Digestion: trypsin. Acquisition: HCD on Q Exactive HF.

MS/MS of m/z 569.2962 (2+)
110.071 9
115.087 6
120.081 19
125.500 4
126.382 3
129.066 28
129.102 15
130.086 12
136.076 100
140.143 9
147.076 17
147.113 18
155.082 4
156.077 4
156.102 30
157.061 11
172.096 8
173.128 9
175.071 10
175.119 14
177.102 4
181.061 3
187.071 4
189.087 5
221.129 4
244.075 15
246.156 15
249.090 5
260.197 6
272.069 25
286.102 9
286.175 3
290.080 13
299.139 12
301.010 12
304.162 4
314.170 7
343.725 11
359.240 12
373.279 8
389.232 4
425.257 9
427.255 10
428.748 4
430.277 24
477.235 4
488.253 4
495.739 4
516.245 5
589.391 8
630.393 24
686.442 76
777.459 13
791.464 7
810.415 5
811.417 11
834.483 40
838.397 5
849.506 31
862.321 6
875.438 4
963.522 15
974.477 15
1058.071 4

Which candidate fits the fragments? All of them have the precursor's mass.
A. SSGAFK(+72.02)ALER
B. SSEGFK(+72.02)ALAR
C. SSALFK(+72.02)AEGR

Choose B, SSEGFK(+72.02)ALAR. b and y ions matched to peaks: 4 for A, 10 for B and 3 for C.

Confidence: good
Peak assignments:
120.081 imm(F)
147.076 a2
157.061 b2-H2O
175.071 b2
175.119 y1
246.156 y2
286.102 b3-H2O
359.240 y3
389.232 y6^2+
430.277 y4
630.393 y5
777.459 y6
834.483 y7
963.522 y8